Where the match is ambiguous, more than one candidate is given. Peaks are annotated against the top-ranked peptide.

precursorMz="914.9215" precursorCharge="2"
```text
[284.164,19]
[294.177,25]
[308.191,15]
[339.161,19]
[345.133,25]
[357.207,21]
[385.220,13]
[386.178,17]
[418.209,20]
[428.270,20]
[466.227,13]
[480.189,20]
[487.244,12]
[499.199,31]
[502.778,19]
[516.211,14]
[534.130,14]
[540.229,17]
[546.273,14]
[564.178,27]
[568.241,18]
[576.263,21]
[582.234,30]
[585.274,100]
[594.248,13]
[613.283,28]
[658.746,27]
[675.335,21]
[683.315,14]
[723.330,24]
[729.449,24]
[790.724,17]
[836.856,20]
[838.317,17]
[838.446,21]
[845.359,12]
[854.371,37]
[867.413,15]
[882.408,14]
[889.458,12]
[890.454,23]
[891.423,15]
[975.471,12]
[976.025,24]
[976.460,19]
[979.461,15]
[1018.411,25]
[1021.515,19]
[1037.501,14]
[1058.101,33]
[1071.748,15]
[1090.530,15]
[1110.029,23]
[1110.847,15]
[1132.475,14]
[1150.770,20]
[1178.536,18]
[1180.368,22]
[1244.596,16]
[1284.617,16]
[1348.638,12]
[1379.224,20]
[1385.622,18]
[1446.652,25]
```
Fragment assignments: 585.274 b5+, 854.371 y8+, 294.177 y2+, 723.330 y7+, 836.856 y15-NH3++, 568.241 b5-NH3+, 466.227 y4+, 845.359 y15++, 975.471 b8+
Plausible peptides:
1) [+26.0157]-LNMEAINYMAADGDFK - 40%

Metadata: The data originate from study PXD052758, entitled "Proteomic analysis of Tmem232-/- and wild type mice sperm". The biological source of the sample is Mus musculus. The sample: material: sperm from caudal epididymis; time: 8 weeks old; multiplexed genotypes: Tmem232 knockout and wild type. Protease: trypsin. Spectrometer: timsTOF Pro. Processing: isotope clusters collapsed and converted to charge 1; other peaks left as measured.